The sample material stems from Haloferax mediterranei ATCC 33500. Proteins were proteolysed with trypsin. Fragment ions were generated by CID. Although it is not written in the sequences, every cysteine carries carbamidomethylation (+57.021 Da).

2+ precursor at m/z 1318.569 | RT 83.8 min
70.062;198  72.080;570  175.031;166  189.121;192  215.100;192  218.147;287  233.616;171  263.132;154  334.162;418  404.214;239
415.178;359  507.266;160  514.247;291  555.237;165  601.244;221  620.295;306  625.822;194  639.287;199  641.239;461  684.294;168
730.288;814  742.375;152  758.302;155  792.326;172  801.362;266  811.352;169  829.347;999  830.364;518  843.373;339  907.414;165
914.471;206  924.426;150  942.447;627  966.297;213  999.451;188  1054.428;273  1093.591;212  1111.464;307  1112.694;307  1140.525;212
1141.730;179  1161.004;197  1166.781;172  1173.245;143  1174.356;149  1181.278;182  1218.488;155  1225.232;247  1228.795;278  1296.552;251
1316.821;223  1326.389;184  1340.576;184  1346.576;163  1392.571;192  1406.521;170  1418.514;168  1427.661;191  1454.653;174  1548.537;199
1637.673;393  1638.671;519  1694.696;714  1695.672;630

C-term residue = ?
Lysine, written K.

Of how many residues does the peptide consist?
It contains 25 residues.

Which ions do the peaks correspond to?
70.062 is immonium P, 72.080 is immonium V, 215.100 is int(DV), 218.147 is y2, 404.214 is y4, 415.178 is b4, 601.244 is b6, 620.295 is y6, 730.288 is b7, 792.326 is y8, 801.362 is a8, 811.352 is b8-H2O, 829.347 is b8, 924.426 is b9-H2O, 942.447 is b9, 999.451 is b10, 1054.428 is y10, 1111.464 is y21(2+), 1161.004 is y22(2+), 1296.552 is y12, 1340.576 is b13, 1637.673 is y15, 1638.671 is y15 iso1, 1694.696 is y16

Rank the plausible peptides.
AEDVADEVLGPDELEDFGDDTDAAK - confident, 99%

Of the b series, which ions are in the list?
b4, b6, b7, b8, b9, b10 and b13.

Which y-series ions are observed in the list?
y2, y4, y6, y8, y10, y12, y15, y16, y21 and y22.

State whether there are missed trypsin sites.
No site was missed.

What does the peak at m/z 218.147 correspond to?
That peak, m/z 218.147, is y2: the last 2 residues (AK), charge 1+.